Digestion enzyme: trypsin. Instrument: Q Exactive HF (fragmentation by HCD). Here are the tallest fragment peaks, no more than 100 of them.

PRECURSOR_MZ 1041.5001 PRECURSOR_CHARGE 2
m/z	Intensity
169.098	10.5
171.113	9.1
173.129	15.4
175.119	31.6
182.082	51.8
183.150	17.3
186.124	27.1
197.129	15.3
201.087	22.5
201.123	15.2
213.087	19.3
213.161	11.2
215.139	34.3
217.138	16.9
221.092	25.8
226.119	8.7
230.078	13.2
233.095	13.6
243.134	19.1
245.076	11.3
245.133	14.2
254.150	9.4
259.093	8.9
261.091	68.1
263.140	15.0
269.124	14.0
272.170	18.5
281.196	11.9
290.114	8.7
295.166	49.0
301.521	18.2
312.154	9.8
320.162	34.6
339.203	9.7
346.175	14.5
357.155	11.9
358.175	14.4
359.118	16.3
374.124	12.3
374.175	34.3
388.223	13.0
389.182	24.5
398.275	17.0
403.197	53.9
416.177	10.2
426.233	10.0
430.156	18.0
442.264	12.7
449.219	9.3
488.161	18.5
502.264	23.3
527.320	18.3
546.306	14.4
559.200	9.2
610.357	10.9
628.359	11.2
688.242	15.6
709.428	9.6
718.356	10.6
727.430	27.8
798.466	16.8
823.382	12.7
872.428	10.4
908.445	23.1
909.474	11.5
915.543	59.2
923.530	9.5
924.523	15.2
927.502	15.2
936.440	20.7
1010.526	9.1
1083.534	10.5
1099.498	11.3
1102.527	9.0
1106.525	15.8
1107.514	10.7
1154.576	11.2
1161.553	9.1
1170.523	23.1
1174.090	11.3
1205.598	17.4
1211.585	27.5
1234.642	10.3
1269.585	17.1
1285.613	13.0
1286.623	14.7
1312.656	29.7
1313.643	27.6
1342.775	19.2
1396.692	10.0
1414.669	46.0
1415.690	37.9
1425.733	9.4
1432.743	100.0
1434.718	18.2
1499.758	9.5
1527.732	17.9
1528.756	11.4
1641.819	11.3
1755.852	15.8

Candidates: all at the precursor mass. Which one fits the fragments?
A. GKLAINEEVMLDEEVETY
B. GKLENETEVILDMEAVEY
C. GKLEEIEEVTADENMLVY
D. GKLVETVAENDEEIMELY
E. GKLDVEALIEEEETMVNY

It's D: GKLVETVAENDEEIMELY.

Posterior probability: 0.99
Labelled peaks: 169.098 [b2-NH3], 182.082 [y1], 186.124 [b2], 281.196 [b3-H2O], 295.166 [y2], 398.275 [b4], 527.320 [b5], 610.357 [b6-H2O], 628.359 [b6], 709.428 [b7-H2O], 727.430 [b7], 798.466 [b8], 927.502 [b9], 1285.613 [b12], 1286.623 [b12 isotope], 1414.669 [b13], 1499.758 [a14], 1527.732 [b14]